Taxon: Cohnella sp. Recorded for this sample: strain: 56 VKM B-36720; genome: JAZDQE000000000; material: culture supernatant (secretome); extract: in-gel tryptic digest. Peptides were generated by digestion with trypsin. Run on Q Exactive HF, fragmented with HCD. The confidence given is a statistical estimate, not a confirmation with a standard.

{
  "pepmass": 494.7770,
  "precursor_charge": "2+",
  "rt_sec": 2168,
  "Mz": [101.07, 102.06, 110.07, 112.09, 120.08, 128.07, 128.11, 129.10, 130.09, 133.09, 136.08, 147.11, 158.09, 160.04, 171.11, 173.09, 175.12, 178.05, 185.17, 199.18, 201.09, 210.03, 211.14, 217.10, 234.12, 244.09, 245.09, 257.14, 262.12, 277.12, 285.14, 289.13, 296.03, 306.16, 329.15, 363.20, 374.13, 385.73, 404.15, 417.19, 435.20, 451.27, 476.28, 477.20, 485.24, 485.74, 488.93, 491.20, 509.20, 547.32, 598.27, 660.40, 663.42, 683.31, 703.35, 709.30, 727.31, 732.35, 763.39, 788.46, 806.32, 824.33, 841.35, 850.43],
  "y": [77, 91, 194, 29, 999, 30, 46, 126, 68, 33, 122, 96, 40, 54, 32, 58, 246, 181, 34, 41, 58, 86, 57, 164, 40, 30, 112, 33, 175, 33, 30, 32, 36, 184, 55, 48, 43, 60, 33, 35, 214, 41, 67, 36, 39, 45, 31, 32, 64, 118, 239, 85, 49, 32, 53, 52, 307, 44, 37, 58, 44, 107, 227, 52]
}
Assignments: 101.07 = imm. Q; 102.06 = imm. E; 112.09 = imm. R-NH3; 158.09 = y_1-NH3+; 173.09 = a_2+; 175.12 = y_1+; 201.09 = b_2+; 329.15 = b_3+; 363.20 = y_3+; 385.73 = y_7-H2O++; 476.28 = y_4+; 547.32 = y_5+; 660.40 = y_6+; 788.46 = y_7+
Possible sequences: {"AEQLALTSR": 0.90}
Formula: C41H73N13O15
Error: +4.6 ppm
Matched intensity: 18%
Cleavages seen: 6 of 8
Source protein: histidine kinase (KB449_13780, A0ABT6TGS6)